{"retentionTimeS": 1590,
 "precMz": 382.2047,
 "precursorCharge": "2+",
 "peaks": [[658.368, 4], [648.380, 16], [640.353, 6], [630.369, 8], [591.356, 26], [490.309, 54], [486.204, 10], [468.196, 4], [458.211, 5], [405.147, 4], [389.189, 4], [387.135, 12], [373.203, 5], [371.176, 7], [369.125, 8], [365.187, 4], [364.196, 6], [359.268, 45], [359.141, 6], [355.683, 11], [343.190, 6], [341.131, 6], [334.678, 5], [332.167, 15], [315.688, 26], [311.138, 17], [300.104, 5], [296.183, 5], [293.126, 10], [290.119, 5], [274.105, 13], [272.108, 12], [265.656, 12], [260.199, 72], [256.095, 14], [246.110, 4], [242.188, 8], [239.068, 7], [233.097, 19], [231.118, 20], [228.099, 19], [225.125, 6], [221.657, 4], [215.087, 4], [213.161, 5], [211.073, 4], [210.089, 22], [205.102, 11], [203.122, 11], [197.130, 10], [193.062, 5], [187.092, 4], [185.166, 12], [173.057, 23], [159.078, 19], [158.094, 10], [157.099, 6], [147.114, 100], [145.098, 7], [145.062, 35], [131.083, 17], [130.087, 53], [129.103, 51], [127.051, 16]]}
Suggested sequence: DGTMVLK, probability 0.99
Intensity explained: 75% | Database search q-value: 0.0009 | Protein match: RE1-silencing transcription factor-like isoform X4 (LOC113493546, A0A7E5VGK3) | Protein positions: 985-991 | Neutral mass: 762.395 Da | Order taken from the database: none
Annotation:
  129.103 y1-H2O
  130.087 y1-NH3
  131.083 internal GT-CO
  145.062 a2
  147.114 y1
  159.078 internal GT
  173.057 b2
  185.166 internal VL-CO
  203.122 internal MV-CO
  205.102 internal TM-CO
  213.161 internal VL
  215.087 internal TM-H2O
  231.118 internal MV
  233.097 internal TM
  242.188 y2-H2O
  246.110 a3
  256.095 b3-H2O
  260.199 y2
  272.108 internal GTM-H2O
  274.105 b3
  290.119 internal GTM
  296.183 y5 2+
  315.688 y6-H2O 2+
  332.167 internal TMV
  359.268 y3
  373.203 precursor-H2O 2+
  387.135 b4-H2O
  389.189 internal GTMV
  405.147 b4
  486.204 b5-H2O
  490.309 y4
  591.356 y5
  630.369 y6-H2O
  648.380 y6

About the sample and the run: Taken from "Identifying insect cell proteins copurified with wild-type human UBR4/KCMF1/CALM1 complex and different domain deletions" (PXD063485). The sample originates from Trichoplusia ni. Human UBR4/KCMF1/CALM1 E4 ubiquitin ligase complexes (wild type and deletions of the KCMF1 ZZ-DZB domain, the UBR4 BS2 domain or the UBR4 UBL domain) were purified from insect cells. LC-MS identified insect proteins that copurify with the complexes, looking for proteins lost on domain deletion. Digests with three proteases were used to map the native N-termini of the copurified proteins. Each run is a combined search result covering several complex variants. Conditions of this sample: strain: High Five cells; material: purified recombinant human UBR4/KCMF1/CALM1 complex with copurified insect proteins; extract: HisTrap affinity and size-exclusion purification. The proteins underwent trypsin digestion. Instrument = Orbitrap Exploris 480; fragmentation = HCD.